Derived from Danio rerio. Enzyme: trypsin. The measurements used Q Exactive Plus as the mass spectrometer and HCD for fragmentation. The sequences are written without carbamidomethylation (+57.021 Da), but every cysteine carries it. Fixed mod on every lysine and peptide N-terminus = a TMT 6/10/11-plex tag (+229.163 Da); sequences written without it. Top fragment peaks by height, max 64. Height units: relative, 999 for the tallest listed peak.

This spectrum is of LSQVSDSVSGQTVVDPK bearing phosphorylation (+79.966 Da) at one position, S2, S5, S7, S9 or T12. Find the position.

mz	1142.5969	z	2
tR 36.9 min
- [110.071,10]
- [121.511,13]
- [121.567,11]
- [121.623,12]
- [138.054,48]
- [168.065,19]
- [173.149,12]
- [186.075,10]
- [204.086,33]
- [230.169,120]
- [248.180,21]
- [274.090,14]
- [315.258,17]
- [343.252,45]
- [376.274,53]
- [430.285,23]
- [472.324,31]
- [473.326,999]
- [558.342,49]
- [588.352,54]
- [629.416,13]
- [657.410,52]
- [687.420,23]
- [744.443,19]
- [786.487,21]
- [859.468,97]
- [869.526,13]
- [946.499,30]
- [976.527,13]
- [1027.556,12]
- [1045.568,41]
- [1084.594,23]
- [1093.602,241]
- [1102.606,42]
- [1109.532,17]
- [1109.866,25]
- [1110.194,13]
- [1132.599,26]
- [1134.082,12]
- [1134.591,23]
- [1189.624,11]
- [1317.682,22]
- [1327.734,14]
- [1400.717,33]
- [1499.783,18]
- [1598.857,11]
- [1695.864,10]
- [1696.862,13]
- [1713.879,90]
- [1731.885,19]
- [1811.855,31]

T12 fits b9 at 1132.599, b10 at 1189.624 and b11 at 1317.682; the alternative, S9, fails to. T12 fits b7 at 946.499, b8 at 1045.568 and b9 at 1132.599; the alternative, S7, fails to. A fit to b6 at 859.468, b7 at 946.499 and b8 at 1045.568 is obtained with T12 and not with S5. The modification lies on T12, hence LSQVSDSVSGQT[Phospho]VVDPK.

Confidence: 0.99
Marked peaks: 376.274: y1, 473.326: y2, 588.352: y3, 687.420: y4, 786.487: y5, 343.252: b1, 430.285: b2, 558.342: b3, 657.410: b4, 744.443: b5, 859.468: b6, 946.499: b7, 1045.568: b8, 1132.599: b9, 1189.624: b10, 1317.682: b11, 1811.855: b15, 869.526: y6-H3PO4, 1327.734: y11-H3PO4, 1027.556: b8-H2O, 1400.717: b12-H3PO4, 1499.783: b13-H3PO4, 1598.857: b14-H3PO4, 1713.879: b15-H3PO4, 315.258: a1, 629.416: a4, 1093.602: precursor-H3PO4++, 1134.082: precursor-NH3++, 230.169: tag ion, 1134.591: precursor-NH3++ isotope